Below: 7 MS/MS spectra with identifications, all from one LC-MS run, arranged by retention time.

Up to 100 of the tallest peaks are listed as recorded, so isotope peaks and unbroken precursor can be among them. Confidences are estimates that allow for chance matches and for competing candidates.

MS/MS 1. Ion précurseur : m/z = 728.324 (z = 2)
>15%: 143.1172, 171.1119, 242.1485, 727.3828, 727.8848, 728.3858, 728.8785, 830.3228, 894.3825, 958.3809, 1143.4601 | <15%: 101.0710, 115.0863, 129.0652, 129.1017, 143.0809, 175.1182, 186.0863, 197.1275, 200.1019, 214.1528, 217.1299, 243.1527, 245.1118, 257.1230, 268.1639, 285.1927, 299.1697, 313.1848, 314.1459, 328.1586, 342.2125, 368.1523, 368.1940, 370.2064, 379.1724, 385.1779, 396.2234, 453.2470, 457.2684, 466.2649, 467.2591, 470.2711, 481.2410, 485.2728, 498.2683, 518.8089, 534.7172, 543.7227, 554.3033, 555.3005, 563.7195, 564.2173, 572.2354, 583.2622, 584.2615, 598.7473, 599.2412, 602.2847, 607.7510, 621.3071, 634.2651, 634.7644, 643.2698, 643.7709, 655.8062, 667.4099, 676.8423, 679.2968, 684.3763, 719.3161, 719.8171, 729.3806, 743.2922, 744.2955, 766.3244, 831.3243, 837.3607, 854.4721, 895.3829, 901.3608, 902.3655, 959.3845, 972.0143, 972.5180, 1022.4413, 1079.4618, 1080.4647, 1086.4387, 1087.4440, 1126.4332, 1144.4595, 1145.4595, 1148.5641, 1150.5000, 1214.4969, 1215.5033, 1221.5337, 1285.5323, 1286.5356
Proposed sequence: GIAAGQGASC[Carbamidomethyl]GFGM[Oxidation]R 99%
Mods: carbamidomethylation on C10 and oxidation on M14
Theoretical neutral mass: 1454.6395 Da
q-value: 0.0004
Order not fixed by the main ion series: G1-I2, G11-F12, G13-M14
Annotation:
mz,ion
101.0710,immonium Q
115.0863,int AA-CO
129.0652,int AG
143.0809,int AA
143.1172,a2
171.1119,b2
175.1182,y1
186.0863,int GQ
200.1019,int AAG
214.1528,a3
242.1485,b3
243.1527,b3 13C
257.1230,int AGQ
285.1927,a4
313.1848,b4
314.1459,int AGQG
328.1586,int AAGQ
342.2125,a5
370.2064,b5
379.1724,y3
470.2711,a6
481.2410,b6-NH3
498.2683,b6
534.7172,y10-H2O^2
543.7227,y10^2
563.7195,y11-NH3^2
564.2173,y11-NH3^2 13C
572.2354,y11^2
583.2622,y5
584.2615,y5 13C
598.7473,y12-H2O^2
599.2412,y12-NH3^2
607.7510,y12^2
634.2651,y13-H2O^2
634.7644,y13-H2O^2 13C
643.2698,y13^2
643.7709,y13^2 13C
679.2968,y6-CH4SO
719.3161,p-H2O^2
719.8171,p-H2O^2 13C
743.2922,y6
744.2955,y6 13C
766.3244,y7-CH4SO
830.3228,y7
831.3243,y7 13C
837.3607,y8-CH4SO
894.3825,y9-CH4SO
895.3829,y9-CH4SO 13C
901.3608,y8
902.3655,y8 13C
958.3809,y9
959.3845,y9 13C
1022.4413,y10-CH4SO
1079.4618,y11-CH4SO
1080.4647,y11-CH4SO 13C
1086.4387,y10
1087.4440,y10 13C
1126.4332,y11-NH3
1143.4601,y11
1144.4595,y11 13C
1145.4595,y11 13C2
1150.5000,y12-CH4SO
1214.4969,y12
1215.5033,y12 13C
1221.5337,y13-CH4SO
1285.5323,y13
1286.5356,y13 13C

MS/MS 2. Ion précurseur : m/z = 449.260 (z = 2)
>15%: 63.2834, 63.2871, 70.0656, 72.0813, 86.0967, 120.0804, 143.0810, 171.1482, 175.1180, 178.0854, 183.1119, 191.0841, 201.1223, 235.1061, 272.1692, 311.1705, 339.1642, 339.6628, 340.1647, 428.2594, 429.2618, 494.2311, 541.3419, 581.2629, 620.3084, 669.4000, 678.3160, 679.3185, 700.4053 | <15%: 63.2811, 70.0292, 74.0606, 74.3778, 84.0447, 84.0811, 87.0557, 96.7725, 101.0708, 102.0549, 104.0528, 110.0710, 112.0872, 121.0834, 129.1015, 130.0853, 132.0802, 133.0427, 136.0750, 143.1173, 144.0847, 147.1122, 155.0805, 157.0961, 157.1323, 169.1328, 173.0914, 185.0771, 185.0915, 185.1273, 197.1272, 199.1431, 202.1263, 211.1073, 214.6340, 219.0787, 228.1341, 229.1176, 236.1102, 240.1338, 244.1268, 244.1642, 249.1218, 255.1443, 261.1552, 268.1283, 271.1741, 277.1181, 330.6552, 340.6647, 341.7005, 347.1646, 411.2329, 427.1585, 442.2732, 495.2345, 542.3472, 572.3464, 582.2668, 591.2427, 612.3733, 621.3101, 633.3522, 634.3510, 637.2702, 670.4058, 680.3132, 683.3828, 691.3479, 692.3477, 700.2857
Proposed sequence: EVGALPGVR 95%
Mods: none
Theoretical neutral mass: 896.5080 Da
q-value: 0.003
Order not fixed by the main ion series: E1-V2, P6-V8
Annotation:
mz,ion
70.0656,immonium P
72.0813,immonium V
84.0447,immonium E-H2O
86.0967,immonium L/I
102.0549,a1
112.0872,immonium R-NH3
129.1015,int VG-CO
155.0805,int PG
157.0961,int VG
157.1323,int AL-CO
175.1180,y1
185.1273,int AL
201.1223,a2
202.1263,a2 13C
211.1073,b2-H2O
214.6340,y4^2
228.1341,int VGA
229.1176,b2
268.1283,b3-H2O
271.1741,y5^2
339.1642,b4-H2O
411.2329,y4-NH3
428.2594,y4
429.2618,y4 13C
541.3419,y5
542.3472,y5 13C
612.3733,y6
669.4000,y7
670.4058,y7 13C

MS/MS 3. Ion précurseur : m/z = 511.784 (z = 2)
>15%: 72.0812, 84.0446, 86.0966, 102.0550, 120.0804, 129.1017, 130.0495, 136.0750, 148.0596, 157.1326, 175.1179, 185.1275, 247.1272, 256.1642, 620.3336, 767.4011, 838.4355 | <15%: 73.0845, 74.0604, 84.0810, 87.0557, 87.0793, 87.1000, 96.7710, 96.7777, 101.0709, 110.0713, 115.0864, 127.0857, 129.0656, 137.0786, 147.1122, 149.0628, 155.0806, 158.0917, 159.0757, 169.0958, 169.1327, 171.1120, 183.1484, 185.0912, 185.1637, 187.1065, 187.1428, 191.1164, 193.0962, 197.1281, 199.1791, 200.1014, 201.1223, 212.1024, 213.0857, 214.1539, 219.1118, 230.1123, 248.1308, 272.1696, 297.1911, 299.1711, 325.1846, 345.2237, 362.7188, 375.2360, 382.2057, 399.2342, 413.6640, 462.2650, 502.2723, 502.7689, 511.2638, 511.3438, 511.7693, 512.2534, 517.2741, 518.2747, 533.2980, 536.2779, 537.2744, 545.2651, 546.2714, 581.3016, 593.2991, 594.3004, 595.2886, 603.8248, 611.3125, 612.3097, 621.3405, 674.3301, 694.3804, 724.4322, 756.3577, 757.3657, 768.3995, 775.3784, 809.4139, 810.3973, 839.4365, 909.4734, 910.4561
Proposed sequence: LAAFSASISR 99%
Mods: none
Theoretical neutral mass: 1021.5556 Da
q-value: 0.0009
Order not fixed by the main ion series: I8-S9
Annotation:
mz,ion
86.0966,immonium L/I
87.1000,immonium L/I 13C
120.0804,immonium F
157.1326,a2
158.0917,y1-NH3
175.1179,y1
185.1275,b2
256.1642,b3
375.2360,y3
462.2650,y4
533.2980,y5
620.3336,y6
621.3405,y6 13C
767.4011,y7
768.3995,y7 13C
838.4355,y8
839.4365,y8 13C
909.4734,y9

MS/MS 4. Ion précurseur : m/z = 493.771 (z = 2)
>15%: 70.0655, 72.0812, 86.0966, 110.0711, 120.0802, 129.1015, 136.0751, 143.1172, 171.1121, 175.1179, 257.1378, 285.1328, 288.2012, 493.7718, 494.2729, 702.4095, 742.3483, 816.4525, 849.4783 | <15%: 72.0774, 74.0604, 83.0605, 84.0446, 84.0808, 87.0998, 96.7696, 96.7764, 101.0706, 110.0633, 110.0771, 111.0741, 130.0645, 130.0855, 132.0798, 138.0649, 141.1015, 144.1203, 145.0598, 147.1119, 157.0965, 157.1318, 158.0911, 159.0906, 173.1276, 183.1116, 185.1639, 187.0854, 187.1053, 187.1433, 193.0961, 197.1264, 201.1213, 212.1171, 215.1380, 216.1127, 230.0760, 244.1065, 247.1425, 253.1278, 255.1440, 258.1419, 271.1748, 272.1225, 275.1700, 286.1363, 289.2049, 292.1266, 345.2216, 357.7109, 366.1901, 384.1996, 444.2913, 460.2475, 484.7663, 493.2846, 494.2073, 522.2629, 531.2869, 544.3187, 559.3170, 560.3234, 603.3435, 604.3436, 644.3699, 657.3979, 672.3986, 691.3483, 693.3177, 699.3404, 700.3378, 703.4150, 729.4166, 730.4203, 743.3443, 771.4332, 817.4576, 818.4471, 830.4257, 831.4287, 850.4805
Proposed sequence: HFVSLDLR 90%
Mods: none
Theoretical neutral mass: 985.5345 Da
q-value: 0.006
Order not fixed by the main ion series: S4-D6
Annotation:
mz,ion
72.0812,immonium V
86.0966,immonium L/I
87.0998,immonium L/I 13C
110.0711,immonium H
111.0741,immonium H 13C
120.0802,immonium F
158.0911,y1-NH3
173.1276,int SL-CO
175.1179,y1
183.1116,int SL-H2O
187.1053,int VS
201.1213,int SL
247.1425,int FV
257.1378,a2
258.1419,a2 13C
271.1748,y2-NH3
285.1328,b2
286.1363,b2 13C
288.2012,y2
289.2049,y2 13C
366.1901,b3-H2O
384.1996,b3
484.7663,p-H2O^2
493.7718,p^2
494.2729,p^2 13C
603.3435,y5
604.3436,y5 13C
699.3404,b6
700.3378,b6 13C
702.4095,y6
703.4150,y6 13C
849.4783,y7
850.4805,y7 13C

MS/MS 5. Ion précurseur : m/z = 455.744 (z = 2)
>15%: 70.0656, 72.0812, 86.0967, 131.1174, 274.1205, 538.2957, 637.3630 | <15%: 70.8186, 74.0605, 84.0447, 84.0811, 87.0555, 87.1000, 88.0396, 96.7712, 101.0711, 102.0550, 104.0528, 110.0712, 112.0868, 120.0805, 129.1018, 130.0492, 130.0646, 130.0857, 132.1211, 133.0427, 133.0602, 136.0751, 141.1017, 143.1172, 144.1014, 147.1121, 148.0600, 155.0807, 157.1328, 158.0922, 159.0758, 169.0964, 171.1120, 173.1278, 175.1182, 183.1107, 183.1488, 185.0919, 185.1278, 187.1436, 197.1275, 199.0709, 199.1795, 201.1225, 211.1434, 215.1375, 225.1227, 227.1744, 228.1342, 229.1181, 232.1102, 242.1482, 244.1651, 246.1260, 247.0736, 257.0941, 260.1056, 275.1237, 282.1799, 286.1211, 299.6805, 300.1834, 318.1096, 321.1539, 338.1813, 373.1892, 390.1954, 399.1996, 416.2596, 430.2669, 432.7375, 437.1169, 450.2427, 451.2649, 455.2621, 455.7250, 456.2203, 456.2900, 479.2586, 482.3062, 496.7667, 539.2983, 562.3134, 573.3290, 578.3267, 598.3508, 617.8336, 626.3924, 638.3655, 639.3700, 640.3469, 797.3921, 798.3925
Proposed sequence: LC[Carbamidomethyl]VSLYR 99%
Mods: carbamidomethylation on C2
Theoretical neutral mass: 909.4742 Da
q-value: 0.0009
Order not fixed by the main ion series: none
Annotation:
mz,ion
72.0812,immonium V
86.0967,immonium L/I
87.1000,immonium L/I 13C
112.0868,immonium R-NH3
133.0427,immonium C(cam)
136.0751,immonium Y
158.0922,y1-NH3
173.1278,int SL-CO
175.1182,y1
183.1107,int SL-H2O
201.1225,int SL
232.1102,int C[Carbamidomethyl]V-CO
246.1260,a2
260.1056,int C[Carbamidomethyl]V
274.1205,b2
275.1237,b2 13C
321.1539,y2-NH3
338.1813,y2
373.1892,b3
390.1954,y6-H2O^2
399.1996,y6^2
451.2649,y3
538.2957,y4
539.2983,y4 13C
637.3630,y5
638.3655,y5 13C
639.3700,y5 13C2
797.3921,y6
798.3925,y6 13C

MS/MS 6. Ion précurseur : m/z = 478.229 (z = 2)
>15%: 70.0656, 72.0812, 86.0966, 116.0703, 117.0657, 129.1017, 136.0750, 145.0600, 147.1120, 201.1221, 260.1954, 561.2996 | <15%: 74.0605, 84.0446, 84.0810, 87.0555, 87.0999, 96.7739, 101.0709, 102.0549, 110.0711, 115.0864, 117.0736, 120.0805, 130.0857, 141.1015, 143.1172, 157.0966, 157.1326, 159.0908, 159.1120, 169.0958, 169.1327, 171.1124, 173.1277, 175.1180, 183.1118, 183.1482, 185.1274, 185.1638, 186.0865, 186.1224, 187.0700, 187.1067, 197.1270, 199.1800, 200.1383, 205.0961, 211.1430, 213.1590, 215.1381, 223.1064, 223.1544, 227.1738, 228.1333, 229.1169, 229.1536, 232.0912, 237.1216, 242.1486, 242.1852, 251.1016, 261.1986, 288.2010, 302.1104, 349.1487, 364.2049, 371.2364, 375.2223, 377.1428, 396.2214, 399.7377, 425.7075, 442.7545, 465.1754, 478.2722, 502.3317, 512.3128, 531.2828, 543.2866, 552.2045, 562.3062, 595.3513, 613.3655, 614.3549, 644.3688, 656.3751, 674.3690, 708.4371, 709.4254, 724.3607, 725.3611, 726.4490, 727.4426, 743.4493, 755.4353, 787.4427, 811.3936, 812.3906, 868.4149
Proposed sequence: SGSYWDLK 99%
Mods: none
Theoretical neutral mass: 954.4447 Da
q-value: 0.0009
Order not fixed by the main ion series: none
Annotation:
mz,ion
84.0810,immonium K-NH3
86.0966,immonium L/I
87.0999,immonium L/I 13C
117.0657,a2
129.1017,y1-H2O
130.0857,y1-NH3
136.0750,immonium Y
145.0600,b2
147.1120,y1
159.0908,immonium W
232.0912,b3
242.1852,y2-H2O
260.1954,y2
261.1986,y2 13C
375.2223,y3
377.1428,b4-H2O
425.7075,y7-H2O^2
465.1754,int YWD
543.2866,y4-H2O
552.2045,int SYWD
561.2996,y4
562.3062,y4 13C
724.3607,y5
725.3611,y5 13C
811.3936,y6
812.3906,y6 13C
868.4149,y7

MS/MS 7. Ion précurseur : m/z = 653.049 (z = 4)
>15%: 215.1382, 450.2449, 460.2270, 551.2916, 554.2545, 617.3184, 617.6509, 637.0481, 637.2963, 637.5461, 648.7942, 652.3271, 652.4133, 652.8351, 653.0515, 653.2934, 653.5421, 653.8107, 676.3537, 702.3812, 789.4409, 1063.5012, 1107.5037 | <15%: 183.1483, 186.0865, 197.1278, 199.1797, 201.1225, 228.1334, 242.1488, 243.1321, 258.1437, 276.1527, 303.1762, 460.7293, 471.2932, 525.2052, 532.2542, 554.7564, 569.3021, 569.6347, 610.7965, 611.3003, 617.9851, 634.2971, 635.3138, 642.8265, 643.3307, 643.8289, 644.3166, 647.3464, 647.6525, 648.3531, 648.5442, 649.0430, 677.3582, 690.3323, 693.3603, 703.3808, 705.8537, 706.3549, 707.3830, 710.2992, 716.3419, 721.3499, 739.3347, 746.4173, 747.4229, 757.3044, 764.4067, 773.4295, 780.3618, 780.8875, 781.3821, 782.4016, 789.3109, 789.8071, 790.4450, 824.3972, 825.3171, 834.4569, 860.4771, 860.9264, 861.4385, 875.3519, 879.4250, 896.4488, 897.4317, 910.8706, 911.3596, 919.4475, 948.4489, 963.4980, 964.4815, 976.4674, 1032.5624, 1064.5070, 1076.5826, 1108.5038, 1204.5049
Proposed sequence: RIWYGIATAHDFESHDGM[Oxidation]TEEK 99%
Mods: oxidation on M18
Theoretical neutral mass: 2608.1653 Da
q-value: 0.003
Order not fixed by the main ion series: R1-G5, T8-A9, H10-D11, F12-E13, G17-E20, E21-K22
Annotation:
mz,ion
242.1488,int GIA
258.1437,y2-H2O
276.1527,y2
525.2052,y9^2
637.0481,p-CH4SO^4
637.2963,p-CH4SO^4 13C
637.5461,p-CH4SO^4 13C2
642.8265,b11^2
648.5442,p-H2O^4
648.7942,p-NH3^4
649.0430,p-NH3^4 13C
653.0515,p^4
676.3537,b5
677.3582,b5 13C
710.2992,y6
780.8875,b13^2
781.3821,b13^2 13C
789.3109,y13^2
789.4409,b6
789.8071,y13^2 13C
790.4450,b6 13C
824.3972,b14^2
825.3171,y7
860.4771,b7
875.3519,y15^2
910.8706,y16^2
1032.5624,b9

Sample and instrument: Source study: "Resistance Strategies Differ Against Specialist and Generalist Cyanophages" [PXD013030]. Experimental condition: organism: Synechococcus; treatment: cyanophage infection. The proteins underwent trypsin digestion. How were the spectra acquired? On Q Exactive, using HCD.